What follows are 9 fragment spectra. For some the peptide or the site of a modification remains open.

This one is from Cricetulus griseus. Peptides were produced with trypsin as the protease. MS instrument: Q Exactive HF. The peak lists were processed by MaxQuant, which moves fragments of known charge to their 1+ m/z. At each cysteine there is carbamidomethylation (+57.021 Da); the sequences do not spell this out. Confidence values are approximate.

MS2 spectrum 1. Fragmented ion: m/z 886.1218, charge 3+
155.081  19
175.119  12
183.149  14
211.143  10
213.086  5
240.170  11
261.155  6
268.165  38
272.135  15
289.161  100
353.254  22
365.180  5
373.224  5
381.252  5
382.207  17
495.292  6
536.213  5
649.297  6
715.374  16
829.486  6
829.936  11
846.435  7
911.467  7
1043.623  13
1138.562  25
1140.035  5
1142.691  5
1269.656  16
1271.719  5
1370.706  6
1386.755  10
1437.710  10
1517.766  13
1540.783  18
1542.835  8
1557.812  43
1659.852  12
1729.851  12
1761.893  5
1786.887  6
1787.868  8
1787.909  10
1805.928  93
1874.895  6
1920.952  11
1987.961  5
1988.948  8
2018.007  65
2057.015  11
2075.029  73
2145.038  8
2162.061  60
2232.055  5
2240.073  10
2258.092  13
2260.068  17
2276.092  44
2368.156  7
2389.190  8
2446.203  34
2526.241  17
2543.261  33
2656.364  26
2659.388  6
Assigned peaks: 175.119 -> y1+ +R, 289.161 -> y2+ +N, 715.374 -> y6+, 1557.812 -> y14+, 829.936 -> y15++ +T, 1805.928 -> y16+ +F, 1920.952 -> y17+ +D, 2018.007 -> y18+ +P, 2075.029 -> y19+ +G, 2162.061 -> y20+ +S, 2276.092 -> y21+ +N, 1138.562 -> y21++, 2389.190 -> y22+ +I, 2446.203 -> y23+ +G, 2543.261 -> y24+ +P, 211.143 -> b2+ +LP, 268.165 -> b3+ +G, 381.252 -> b4+ +I, 495.292 -> b5+ +N, 272.135 -> y2-NH3+, 911.467 -> y8-NH3+, 1540.783 -> y14-NH3+, 1787.909 -> y16-H2O+, 2057.015 -> y19-H2O+, 2145.038 -> y20-NH3+, 2258.092 -> y21-H2O+, 2526.241 -> y24-NH3+, 183.149 -> a2+, 240.170 -> a3+, 353.254 -> a4+, 155.081 -> int(PG), 213.086 -> int(PD), 382.207 -> int(PGIN)
Matches:
#1 LPGINSGPDFTPSFANLGRPTLN[+0.9840]NR (98%)
Theoretical neutral mass: 2655.3405 Da
Cleavages seen: 14 of 24
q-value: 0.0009
Neutral mass: 2655.344 Da
Residues the ladder does not order: P12-R19, P20-N23

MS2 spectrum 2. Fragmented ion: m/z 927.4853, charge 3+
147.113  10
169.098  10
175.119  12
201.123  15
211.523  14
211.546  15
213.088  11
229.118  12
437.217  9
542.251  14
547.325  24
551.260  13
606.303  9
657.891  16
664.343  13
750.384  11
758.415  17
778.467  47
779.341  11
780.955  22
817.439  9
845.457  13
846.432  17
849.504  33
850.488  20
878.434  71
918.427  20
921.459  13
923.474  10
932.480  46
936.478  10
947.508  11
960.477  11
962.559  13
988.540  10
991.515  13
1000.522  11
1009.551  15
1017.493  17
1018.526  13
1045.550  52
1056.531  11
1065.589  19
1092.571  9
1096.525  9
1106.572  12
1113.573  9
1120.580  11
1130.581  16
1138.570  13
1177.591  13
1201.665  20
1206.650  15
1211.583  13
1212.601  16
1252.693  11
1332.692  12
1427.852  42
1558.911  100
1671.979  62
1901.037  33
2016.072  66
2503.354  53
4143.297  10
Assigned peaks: 175.119 -> y1+ +R, 758.415 -> y15++, 1332.692 -> y25++, 229.118 -> b2+ +DI, 878.434 -> b7+, 991.515 -> b8+ +L, 1120.580 -> b9+ +E, 1177.591 -> b10+ +G, 201.123 -> a2+, 1092.571 -> a9+, 921.459 -> precursor-NH3+++
Matches:
#1 DIRSRSYLEGSLMASGALLGADELVR at M+1 (50%)
Neutral mass: 2779.434 Da (M+1 peak)

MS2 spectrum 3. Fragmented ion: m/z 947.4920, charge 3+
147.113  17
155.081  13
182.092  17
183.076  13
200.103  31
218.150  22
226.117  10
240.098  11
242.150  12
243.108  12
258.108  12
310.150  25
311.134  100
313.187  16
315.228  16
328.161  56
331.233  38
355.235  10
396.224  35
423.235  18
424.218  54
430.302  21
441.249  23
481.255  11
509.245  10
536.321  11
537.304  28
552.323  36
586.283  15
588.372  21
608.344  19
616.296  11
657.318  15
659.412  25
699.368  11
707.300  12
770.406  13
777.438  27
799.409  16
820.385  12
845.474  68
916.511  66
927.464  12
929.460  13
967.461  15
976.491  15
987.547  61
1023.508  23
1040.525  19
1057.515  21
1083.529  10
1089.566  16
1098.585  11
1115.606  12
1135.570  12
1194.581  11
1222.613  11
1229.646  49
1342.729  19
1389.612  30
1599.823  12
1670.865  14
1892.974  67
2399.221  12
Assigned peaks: 147.113 -> y1+ +K, 218.150 -> y2+ +A, 331.233 -> y3+ +L, 430.302 -> y4+ +V, 588.372 -> y6+ +SA, 659.412 -> y7+ +A, 845.474 -> y9+ +GE, 423.235 -> y9++, 916.511 -> y10+ +A, 987.547 -> y11+ +A, 1115.606 -> y12+ +Q, 1229.646 -> y13+ +N, 1342.729 -> y14+ +I, 1599.823 -> y16+ +EQ, 1670.865 -> y17+ +A, 2399.221 -> y24+, 200.103 -> b2+ +QA, 328.161 -> b3+ +Q, 441.249 -> b4+ +I, 1098.585 -> y12-NH3+, 182.092 -> b2-H2O+, 183.076 -> b2-NH3+, 310.150 -> b3-H2O+, 311.134 -> b3-NH3+, 424.218 -> b4-NH3+, 536.321 -> b5-H2O+, 537.304 -> b5-NH3+, 608.344 -> b6-NH3+, 1023.508 -> b10-H2O+, 240.098 -> int(EQ-H2O), 242.150 -> int(QI), 243.108 -> int(NQ), 258.108 -> int(EQ), 313.187 -> int(AQI), 355.235 -> int(QIL)
Matches:
#1 QAQILASEAEKAEQINQAAGEASAVLAK at M+1 (15%)
#2 QAQILASEAEKAEQ[+0.9840]INQAAGEASAVLAK (15%)
Neutral mass: 2839.454 Da (M+1 peak)

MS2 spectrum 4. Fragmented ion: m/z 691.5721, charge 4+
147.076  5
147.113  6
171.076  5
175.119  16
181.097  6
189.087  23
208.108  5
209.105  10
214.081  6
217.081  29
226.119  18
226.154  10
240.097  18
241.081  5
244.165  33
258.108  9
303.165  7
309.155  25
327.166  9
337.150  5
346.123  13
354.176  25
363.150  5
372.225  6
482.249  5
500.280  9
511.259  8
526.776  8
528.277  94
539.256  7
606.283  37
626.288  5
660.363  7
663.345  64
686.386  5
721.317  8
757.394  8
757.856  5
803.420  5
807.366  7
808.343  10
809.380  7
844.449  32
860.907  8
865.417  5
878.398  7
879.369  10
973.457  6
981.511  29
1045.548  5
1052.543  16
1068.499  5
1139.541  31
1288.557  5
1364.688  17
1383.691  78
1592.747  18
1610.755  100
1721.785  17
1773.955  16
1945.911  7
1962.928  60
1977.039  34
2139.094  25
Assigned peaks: 175.119 -> y1+ +R, 606.283 -> y6+, 721.317 -> y7+ +N[+0.9840], 808.343 -> y8+ +S, 879.369 -> y9+ +A, 1288.557 -> y13+, 1610.755 -> y16+ +PPK, 217.081 -> b2+ +SE, 346.123 -> b3+ +E, 1592.747 -> y16-H2O+, 1721.785 -> y17-NH3+, 860.907 -> y17-H2O++, 1945.911 -> y19-H2O+, 973.457 -> y19-H2O++, 757.856 -> b14-H2O++, 865.417 -> b16-H2O++, 189.087 -> a2+, 309.155 -> int(QPT-H2O), 327.166 -> int(QPT), 354.176 -> int(QPQ)
Matches:
#1 SEEQPTQPQQPPKGQSHASN[+0.9840]GTGTDR (90%)
Theoretical neutral mass: 2762.2492 Da
Cleavages seen: 9 of 25
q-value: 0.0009
Protein's organism: Cricetulus griseus
Neutral mass: 2762.259 Da
Residues the ladder does not order: S1-E2, Q4-Q10, P11-K13, G14-H17, G21-D25

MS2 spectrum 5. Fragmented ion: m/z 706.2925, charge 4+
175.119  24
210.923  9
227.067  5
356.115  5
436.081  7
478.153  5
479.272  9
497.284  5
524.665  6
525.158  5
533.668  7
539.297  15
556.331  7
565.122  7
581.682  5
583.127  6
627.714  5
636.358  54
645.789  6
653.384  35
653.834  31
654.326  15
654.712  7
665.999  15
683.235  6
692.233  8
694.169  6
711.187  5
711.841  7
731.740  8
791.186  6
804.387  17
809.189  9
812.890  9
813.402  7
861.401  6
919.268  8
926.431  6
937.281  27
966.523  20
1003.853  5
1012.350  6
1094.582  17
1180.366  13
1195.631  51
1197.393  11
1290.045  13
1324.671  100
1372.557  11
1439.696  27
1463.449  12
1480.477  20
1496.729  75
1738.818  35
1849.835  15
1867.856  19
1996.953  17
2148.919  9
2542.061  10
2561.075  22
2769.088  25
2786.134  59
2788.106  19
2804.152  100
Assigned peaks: 175.119 -> y1+ +R, 556.331 -> y4+ +PQR, 653.384 -> y5+ +P, 966.523 -> y8+ +GQQ, 1094.582 -> y9+ +Q, 1195.631 -> y10+ +T, 1324.671 -> y11+ +E, 1439.696 -> y12+ +D, 1496.729 -> y13+ +G, 812.890 -> y14++ +Q, 1738.818 -> y15+ +N, 1867.856 -> y16+ +E, 665.999 -> y17+++ +K, 2148.919 -> y18+ +D[+37.9469], 478.153 -> b8++, 692.233 -> b12++, 636.358 -> y5-NH3+, 653.834 -> y11-H2O++, 654.326 -> y11-NH3++, 711.841 -> y12-NH3++, 804.387 -> y14-NH3++, 861.401 -> y15-NH3++, 1849.835 -> y16-H2O+, 2561.075 -> y22-NH3+, 227.067 -> b2-H2O+, 809.189 -> b7-H2O+, 937.281 -> b8-H2O+, 533.668 -> b9-H2O++, 1180.366 -> b10-H2O+, 654.712 -> b11-H2O++, 683.235 -> b12-H2O++, 1480.477 -> b13-H2O+, 1012.350 -> b18-H2O++, 479.272 -> int(PPQR), 525.158 -> int(D[+37.9469]KEN)
Matches:
#1 EDGNEEDKENQGDETQGQQPPQRR, carrying a calcium ion in place of two protons (+37.947 Da) at an undetermined site (90%)
Neutral mass: 2821.141 Da

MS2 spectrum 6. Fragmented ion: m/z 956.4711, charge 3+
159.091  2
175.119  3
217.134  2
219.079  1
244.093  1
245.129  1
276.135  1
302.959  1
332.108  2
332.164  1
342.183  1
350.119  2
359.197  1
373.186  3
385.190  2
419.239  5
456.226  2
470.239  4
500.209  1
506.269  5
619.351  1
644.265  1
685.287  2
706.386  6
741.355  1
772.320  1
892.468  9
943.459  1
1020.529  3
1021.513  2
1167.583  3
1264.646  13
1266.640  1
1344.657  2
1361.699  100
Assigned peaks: 175.119 -> y1+ +R, 419.239 -> y3+ +PF, 506.269 -> y4+ +S, 619.351 -> y5+ +L, 706.386 -> y6+ +S, 892.468 -> y7+ +W, 1020.529 -> y8+ +Q, 1167.583 -> y9+ +F, 1264.646 -> y10+ +P, 1361.699 -> y11+ +P, 219.079 -> b2+ +MS, 350.119 -> b3+ +M, 245.129 -> y4-NH3++, 1344.657 -> y11-NH3+, 332.108 -> b3-H2O+, 244.093 -> int(DQ), 276.135 -> int(FQ), 332.164 -> int(SML), 342.183 -> int(PPF), 373.186 -> int(PFQ), 470.239 -> int(PPFQ), 644.265 -> int(PTW[+15.9949]DQ), 159.091 -> imm. W
Matches:
#1 MSMLAASGPTW[+15.9949]DQLPPFQWSLSPFR at M+1 (50%)
#2 MSM[+15.9949]LAASGPTWDQLPPFQWSLSPFR at M+1 (25%)
#3 MSMLAASGP[+15.9949]TWDQLPPFQWSLSPFR at M+1 (5%)
The doubt is over which residue is modified.
Protein's organism: Cricetulus griseus
Neutral mass: 2866.391 Da (M+1 peak)

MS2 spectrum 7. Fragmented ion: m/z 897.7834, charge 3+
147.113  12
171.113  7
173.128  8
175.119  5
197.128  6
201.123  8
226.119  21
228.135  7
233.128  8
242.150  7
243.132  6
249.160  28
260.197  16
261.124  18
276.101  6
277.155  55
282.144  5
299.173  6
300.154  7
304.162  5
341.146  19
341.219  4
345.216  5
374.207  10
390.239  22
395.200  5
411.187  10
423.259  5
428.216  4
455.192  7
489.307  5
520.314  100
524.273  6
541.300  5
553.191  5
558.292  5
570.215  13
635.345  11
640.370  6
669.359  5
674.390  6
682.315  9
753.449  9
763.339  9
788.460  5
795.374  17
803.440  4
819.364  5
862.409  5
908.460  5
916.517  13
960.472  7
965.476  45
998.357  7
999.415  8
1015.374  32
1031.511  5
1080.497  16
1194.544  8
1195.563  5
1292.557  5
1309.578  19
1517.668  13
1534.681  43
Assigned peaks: 147.113 -> y1+ +K, 260.197 -> y2+ +I, 423.259 -> y3+ +Y, 520.314 -> y4+ +P, 635.345 -> y5+ +D, 795.374 -> y6+ +C, 908.460 -> y7+ +L, 965.476 -> y8+ +G, 1080.497 -> y9+ +N[+0.9840], 1194.544 -> y10+ +N, 1309.578 -> y11+ +D, 1534.681 -> y13+ +PQ, 277.155 -> b2+ +IY, 390.239 -> b3+ +I, 489.307 -> b4+ +V, 674.390 -> b6+ +QG, 916.517 -> b8+ +LE, 1292.557 -> y11-NH3+, 1517.668 -> y13-NH3+, 249.160 -> a2+, 171.113 -> int(GL), 226.119 -> int(QP), 228.135 -> int(VQ), 233.128 -> int(PY-CO), 242.150 -> int(LQ), 243.132 -> int(LE), 261.124 -> int(PY), 282.144 -> int(GLE-H2O), 299.173 -> int(QGL), 300.154 -> int(GLE), 341.146 -> int(PQD), 341.219 -> int(IVQ), 374.207 -> int(PYI), 428.216 -> int(QGLE), 455.192 -> int(PQDN), 570.215 -> int(PQDNN[+0.9840])
Matches:
#1 IYIVQGLELQPQDNN[+0.9840]GLCDPYIK (99%)
Theoretical neutral mass: 2690.3262 Da
Cleavages seen: 17 of 22
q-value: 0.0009
Neutral mass: 2690.328 Da
Residues the ladder does not order: I1-Y2, Q5-G6, L7-E8, L9-Q10, P11-Q12

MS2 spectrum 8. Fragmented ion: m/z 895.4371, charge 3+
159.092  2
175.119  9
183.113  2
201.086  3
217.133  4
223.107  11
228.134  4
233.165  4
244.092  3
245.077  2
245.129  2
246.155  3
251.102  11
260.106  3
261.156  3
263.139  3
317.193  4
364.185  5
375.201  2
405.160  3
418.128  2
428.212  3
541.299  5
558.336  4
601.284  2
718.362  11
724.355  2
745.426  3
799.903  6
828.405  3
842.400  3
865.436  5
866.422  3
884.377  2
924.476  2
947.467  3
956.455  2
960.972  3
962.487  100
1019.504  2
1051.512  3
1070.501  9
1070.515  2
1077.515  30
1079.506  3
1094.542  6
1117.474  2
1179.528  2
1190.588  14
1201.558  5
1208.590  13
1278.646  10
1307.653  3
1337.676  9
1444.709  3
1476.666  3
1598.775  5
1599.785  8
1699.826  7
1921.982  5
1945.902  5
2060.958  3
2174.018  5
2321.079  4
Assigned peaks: 175.119 -> y1+ +R, 246.155 -> y2+ +A, 317.193 -> y3+ +A, 558.336 -> y5+ +QI, 718.362 -> y6+ +C, 865.436 -> y7+ +F, 962.487 -> y8+ +P, 1077.515 -> y9+ +D, 1190.588 -> y10+ +I, 1337.676 -> y11+ +F, 228.134 -> b3+ +VGA, 428.212 -> b5+ +AE, 541.299 -> b6+ +L, 828.405 -> b9+ +TAD, 956.455 -> b10+ +Q, 1070.515 -> b11+ +N, 724.355 -> y12-H2O++, 201.086 -> int(AE), 217.133 -> int(PF-CO), 244.092 -> int(DQ), 245.129 -> int(PF), 405.160 -> int(PFC)
Matches:
#1 VGAAELTADQNM[+15.9949]QFIDPFCQIAAR at M+2 (95%)
Theoretical neutral mass: 2681.2578 Da
Cleavages seen: 16 of 23
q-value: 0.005
Neutral mass: 2683.289 Da (M+2 peak)
Residues the ladder does not order: V1-A3, A4-E5, T7-D9, M12-Q13, Q20-I21

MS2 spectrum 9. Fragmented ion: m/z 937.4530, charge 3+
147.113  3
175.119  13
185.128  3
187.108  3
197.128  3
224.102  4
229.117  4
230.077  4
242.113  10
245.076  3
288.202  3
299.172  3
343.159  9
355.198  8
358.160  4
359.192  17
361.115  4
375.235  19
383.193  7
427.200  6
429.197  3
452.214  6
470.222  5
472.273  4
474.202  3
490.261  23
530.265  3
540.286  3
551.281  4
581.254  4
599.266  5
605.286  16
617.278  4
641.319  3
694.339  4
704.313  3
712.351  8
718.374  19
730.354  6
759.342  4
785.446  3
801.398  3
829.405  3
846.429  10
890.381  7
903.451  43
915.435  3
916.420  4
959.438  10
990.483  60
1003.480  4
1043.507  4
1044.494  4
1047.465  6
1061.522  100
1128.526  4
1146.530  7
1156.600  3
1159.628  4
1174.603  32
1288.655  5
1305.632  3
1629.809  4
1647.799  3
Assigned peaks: 175.119 -> y1+ +R, 288.202 -> y2+ +I, 375.235 -> y3+ +S, 490.261 -> y4+ +D, 605.286 -> y5+ +D, 718.374 -> y6+ +L, 846.429 -> y7+ +Q, 903.451 -> y8+ +G, 990.483 -> y9+ +S, 1061.522 -> y10+ +A, 1174.603 -> y11+ +I, 617.278 -> b6+, 730.354 -> b7+ +I, 801.398 -> b8+ +A, 916.420 -> b9+ +D, 1047.465 -> b10+ +M, 1146.530 -> b11+ +V, 829.405 -> y7-NH3+, 1043.507 -> y10-H2O+, 1044.494 -> y10-NH3+, 1156.600 -> y11-H2O+, 242.113 -> b3-H2O+, 355.198 -> b4-H2O+, 470.222 -> b5-H2O+, 599.266 -> b6-H2O+, 712.351 -> b7-H2O+, 1128.526 -> b11-H2O+, 185.128 -> int(IA), 229.117 -> int(LD), 230.077 -> int(DN), 245.076 -> int(DE), 299.172 -> int(GQL), 343.159 -> int(LDN), 358.160 -> int(LDE), 429.197 -> int(DEIA)
Matches:
#1 ASTLDEIADMVLDNM[+15.9949]IASGQLDDSIR at M+1 (90%)
Theoretical neutral mass: 2808.3157 Da
Cleavages seen: 17 of 25
Neutral mass: 2809.337 Da (M+1 peak)
Residues the ladder does not order: A1-E6, L12-M15